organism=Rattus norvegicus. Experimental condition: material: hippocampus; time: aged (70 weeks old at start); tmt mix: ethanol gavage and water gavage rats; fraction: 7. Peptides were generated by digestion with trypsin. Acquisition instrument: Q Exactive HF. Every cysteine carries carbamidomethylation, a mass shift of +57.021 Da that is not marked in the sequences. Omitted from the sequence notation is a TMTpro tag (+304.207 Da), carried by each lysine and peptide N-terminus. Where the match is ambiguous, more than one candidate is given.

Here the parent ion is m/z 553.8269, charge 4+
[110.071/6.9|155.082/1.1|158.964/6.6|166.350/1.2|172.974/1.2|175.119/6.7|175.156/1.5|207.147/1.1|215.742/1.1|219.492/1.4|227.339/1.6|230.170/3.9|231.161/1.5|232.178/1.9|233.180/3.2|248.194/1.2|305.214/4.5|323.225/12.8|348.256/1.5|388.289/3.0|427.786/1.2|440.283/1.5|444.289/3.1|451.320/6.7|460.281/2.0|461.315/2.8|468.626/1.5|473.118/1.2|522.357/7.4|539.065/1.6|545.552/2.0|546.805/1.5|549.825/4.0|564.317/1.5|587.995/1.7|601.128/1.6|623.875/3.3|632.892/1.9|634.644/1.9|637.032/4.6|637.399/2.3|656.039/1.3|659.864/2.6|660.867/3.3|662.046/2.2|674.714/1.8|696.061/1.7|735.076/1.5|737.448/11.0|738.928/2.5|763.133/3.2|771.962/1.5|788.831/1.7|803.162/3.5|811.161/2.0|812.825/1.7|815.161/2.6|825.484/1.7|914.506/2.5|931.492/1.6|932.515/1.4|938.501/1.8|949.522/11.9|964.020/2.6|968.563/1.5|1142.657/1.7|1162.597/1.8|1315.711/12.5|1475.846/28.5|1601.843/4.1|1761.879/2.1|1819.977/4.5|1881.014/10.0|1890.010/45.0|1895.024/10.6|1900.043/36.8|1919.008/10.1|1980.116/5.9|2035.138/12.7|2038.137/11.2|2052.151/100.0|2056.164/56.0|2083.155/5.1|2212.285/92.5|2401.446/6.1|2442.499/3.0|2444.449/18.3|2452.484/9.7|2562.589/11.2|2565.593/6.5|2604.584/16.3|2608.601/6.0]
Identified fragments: 451.320: y(1) +K, 522.357: y(2) +A, 737.448: y(4) +SQ, 949.522: y(6) +PD, 461.315: b(1) +R, 231.161: b(1)^2, 1475.846: b(8), 564.317: b(10)^3 +SQ, 587.995: b(11)^3 +A, 623.875: b(6)-NH3^2, 2212.285: parent, 305.214: tag ion
Likeliest peptide: RPGESKPDSQAK
Est. probability: 0.90
Competing matches: none
PTMs: only the fixed ones
Error: -0.4 ppm
Share of listed intensity explained: 24%
Organism: Rattus norvegicus
Precursor neutral mass: 2211.278 Da